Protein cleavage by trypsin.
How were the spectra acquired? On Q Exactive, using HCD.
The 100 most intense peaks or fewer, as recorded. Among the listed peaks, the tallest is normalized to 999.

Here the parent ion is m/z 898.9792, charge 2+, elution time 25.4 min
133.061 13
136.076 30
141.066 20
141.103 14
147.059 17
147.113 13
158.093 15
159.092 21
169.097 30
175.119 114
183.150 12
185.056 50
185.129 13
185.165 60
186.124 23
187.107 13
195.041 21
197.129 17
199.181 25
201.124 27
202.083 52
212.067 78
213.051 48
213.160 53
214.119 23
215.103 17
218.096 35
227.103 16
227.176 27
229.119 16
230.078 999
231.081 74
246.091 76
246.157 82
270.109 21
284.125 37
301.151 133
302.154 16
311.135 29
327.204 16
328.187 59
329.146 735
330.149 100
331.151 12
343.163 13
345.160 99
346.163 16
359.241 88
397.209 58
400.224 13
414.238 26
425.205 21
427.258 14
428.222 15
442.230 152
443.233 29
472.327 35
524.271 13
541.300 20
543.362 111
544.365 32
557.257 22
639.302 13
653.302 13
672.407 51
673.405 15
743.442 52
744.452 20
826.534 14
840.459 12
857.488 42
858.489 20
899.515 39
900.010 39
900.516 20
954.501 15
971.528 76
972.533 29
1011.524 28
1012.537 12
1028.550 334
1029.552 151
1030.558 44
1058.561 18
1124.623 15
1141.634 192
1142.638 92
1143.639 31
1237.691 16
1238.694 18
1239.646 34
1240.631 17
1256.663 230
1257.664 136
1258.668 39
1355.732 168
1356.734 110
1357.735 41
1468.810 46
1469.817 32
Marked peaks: {"175.119": "y1 +R", "246.157": "y2 +A", "359.241": "y3 +L", "472.327": "y4 +L", "543.362": "y5 +A", "672.407": "y6 +E", "743.442": "y7 +A", "857.488": "y8 +N", "971.528": "y9 +N", "1028.550": "y10 +G", "1141.634": "y11 +L", "1256.663": "y12 +D", "1355.732": "y13 +V", "1468.810": "y14 +I", "230.078": "b2 +DN", "329.146": "b3 +V", "442.230": "b4 +I", "541.300": "b5 +V", "158.093": "y1-NH3", "840.459": "y8-NH3", "954.501": "y9-NH3", "1011.524": "y10-NH3", "1239.646": "y12-NH3", "212.067": "b2-H2O", "213.051": "b2-NH3", "311.135": "b3-H2O", "425.205": "b4-NH3", "524.271": "b5-NH3", "639.302": "b6-NH3", "202.083": "a2", "301.151": "a3", "414.238": "a4", "185.129": "int AL", "185.165": "int VI-CO", "186.124": "int NV-CO", "187.107": "int VD-CO", "199.181": "int LL-CO", "201.124": "int DL-CO", "213.160": "int VI", "214.119": "int NV", "215.103": "int VD", "227.176": "int LL", "229.119": "int DL", "327.204": "int NVI", "328.187": "int IVD", "427.258": "int VIVD", "231.081": "b2+i", "302.154": "a3+i", "330.149": "b3+i", "331.151": "b3+2i", "443.233": "b4+i", "544.365": "y5+i", "673.405": "y6+i", "744.452": "y7+i", "858.489": "y8+i", "972.533": "y9+i", "1029.552": "y10+i", "1030.558": "y10+2i", "1142.638": "y11+i", "1143.639": "y11+2i", "1257.664": "y12+i", "1258.668": "y12+2i", "1356.734": "y13+i", "1357.735": "y13+2i", "1469.817": "y14+i"}
Best match: DNVIVDLGNNAEALLAR
Reliability: 0.99
Other possibilities: none
Mods: none | Elemental formula: C76H129N23O27 | Monoisotopic mass: 1795.9428 Da | Precursor error: +0.6 ppm | Explained intensity: 86% | Cleavages seen: 15 of 16 | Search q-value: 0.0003 | Observed mass: 1795.944 Da | Order not fixed by the main ion series: D1-N2